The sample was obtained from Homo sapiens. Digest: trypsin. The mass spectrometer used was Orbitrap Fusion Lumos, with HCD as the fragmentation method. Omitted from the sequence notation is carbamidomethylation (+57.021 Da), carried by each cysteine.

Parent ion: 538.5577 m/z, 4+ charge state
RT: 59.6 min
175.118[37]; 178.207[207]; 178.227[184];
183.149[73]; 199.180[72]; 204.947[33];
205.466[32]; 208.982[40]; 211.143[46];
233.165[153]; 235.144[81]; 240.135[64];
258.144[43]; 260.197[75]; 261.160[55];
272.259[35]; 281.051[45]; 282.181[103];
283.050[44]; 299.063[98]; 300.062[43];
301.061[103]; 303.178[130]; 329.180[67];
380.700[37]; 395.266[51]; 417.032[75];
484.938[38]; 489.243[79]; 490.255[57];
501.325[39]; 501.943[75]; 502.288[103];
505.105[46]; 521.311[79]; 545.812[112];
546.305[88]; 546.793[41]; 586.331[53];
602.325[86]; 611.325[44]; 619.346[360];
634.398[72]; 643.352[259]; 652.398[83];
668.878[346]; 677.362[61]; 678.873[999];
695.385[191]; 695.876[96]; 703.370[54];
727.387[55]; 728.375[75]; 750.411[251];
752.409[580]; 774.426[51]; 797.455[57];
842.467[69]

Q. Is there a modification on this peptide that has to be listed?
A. Yes (a diglycine remnant of ubiquitin on K14).

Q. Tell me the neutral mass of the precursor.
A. 2150.202 Da; that is (m/z − 1.00728) times 4.

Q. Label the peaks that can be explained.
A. 240.135 [b2-H2O], 258.144 [b2], 260.197 [y2], 261.160 [b5-H2O++], 282.181 [internal PLA], 395.266 [internal PLAL], 502.288 [y7++], 521.311 [b5-H2O], 545.812 [y8++], 619.346 [y9++], 634.398 [b6-H2O], 643.352 [b11++], 652.398 [b6], 668.878 [y10++], 750.411 [y11++], 797.455 [b7-H2O], 842.467 [y13++]

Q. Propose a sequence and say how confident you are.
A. EKPLALYVFSHNHK[+114.0429]LIK
Reliability: strong, 85%
Other candidates: EKPLALYVFSHNHKLIK[+114.0429] (very weak, 10%)
Same sequence; the site is what is uncertain.

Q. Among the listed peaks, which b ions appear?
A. b2, b6 and b11.

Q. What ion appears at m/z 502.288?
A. Peak at m/z 502.288, assigned y7++: the last 7 residues (HNHKLIK), charge 2+.